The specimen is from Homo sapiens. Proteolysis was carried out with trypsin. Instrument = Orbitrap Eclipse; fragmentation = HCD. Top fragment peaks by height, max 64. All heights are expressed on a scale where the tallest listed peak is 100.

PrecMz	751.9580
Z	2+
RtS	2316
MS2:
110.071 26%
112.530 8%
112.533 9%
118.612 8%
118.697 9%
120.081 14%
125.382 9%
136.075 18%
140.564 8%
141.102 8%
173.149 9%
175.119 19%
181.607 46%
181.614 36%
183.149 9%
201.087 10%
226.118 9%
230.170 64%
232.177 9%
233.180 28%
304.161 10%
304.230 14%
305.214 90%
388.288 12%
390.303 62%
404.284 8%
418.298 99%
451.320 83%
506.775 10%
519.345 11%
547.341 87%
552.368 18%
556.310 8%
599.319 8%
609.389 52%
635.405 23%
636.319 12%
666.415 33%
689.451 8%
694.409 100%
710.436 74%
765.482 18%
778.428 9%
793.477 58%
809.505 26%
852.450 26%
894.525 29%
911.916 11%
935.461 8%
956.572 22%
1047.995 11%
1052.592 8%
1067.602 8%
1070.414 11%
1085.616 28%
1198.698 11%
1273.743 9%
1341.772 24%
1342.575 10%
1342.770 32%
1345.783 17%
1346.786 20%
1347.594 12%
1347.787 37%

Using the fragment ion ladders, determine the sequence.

A neutral mass of 1501.901 Da follows from the precursor at m/z 751.9580 with charge 2+.

y series, reading in from the C-terminus, initial value water plus a proton (19.018):
y1 451.320: +432.302 = K(+304.21)
y2 552.368: +101.048 = T
y3 609.389: +57.021 = G
y4 710.436: +101.047 = T
y5 809.505: +99.069 = V
y6 956.572: +147.067 = F
y7 1085.616: +129.044 = E
From: last y ion; to: whole peptide (MH+); difference: 417.29 = L/I with the terminal +304.21

We read the b series from the N-terminus, starting from a proton (1.007):
b1 418.298: +417.291 = L/I with the terminal +304.21
b2 547.341: +129.043 = E
b3 694.409: +147.068 = F
b4 793.477: +99.068 = V
b5 894.525: +101.048 = T
b7 1052.592: +158.067 = a gap that fits A + S, or G + T (order open)
Gap between the last b ion and the whole peptide (MH+, less water): 432.31 = K(+304.21)

Record: peptide [+304.2071]-IEFVTGTK[+304.2071], matched; mass 1501.900 Da, calculated. The mass differences alone cannot distinguish L from I.

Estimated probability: 0.99
Interpreted peaks: 120.081 -> imm(F) | 305.214 -> cleaved tag | 390.303 -> a1 | 418.298 -> b1 | 451.320 -> y1 | 519.345 -> a2 | 547.341 -> b2 | 552.368 -> y2 | 609.389 -> y3 | 666.415 -> a3 | 694.409 -> b3 | 710.436 -> y4 | 765.482 -> a4 | 793.477 -> b4 | 809.505 -> y5 | 894.525 -> b5 | 956.572 -> y6 | 1052.592 -> b7 | 1067.602 -> y7-H2O | 1085.616 -> y7